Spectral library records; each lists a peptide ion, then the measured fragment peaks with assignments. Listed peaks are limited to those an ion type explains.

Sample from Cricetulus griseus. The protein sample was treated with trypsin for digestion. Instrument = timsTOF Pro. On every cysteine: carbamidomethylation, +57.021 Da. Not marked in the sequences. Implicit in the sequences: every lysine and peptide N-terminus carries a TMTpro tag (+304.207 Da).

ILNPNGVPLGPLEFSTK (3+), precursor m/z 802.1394
418.297; 179 <b1> / 451.316; 143 <y1> / 478.301; 59 <int(PLGPL)> / 531.379; 331 <b2> / 552.364; 336 <y2> /
607.342; 168 <int(PLGPLE)> / 617.428; 73 <a3> / 621.380; 79 <y3-H2O> / 639.396; 318 <y3> / 645.424; 999 <b3> /
786.471; 438 <y4> / 856.512; 61 <b5> / 913.542; 755 <b6> / 984.609; 61 <a7> / 1012.609; 437 <b7> /
1109.660; 102 <b8> / 1125.632; 75 <y7> / 1182.667; 77 <y8> / 1392.806; 636 <y10>
Estimated probability: 0.99

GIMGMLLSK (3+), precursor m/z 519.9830
104.053; 98 <imm. M> / 305.214; 28 <tag ion> / 362.237; 101 <b1> / 447.325; 129 <a2> / 451.319; 94 <y1> /
475.320; 311 <b2> / 533.319; 44 <y7-H2O^2> / 538.351; 363 <y2> / 578.360; 17 <a3> / 606.362; 192 <b3> /
633.428; 25 <y3-H2O> / 651.433; 92 <y3> / 663.380; 999 <b4> / 766.427; 165 <a5> / 794.425; 166 <b5> /
907.507; 19 <b6>
Estimated probability: 0.99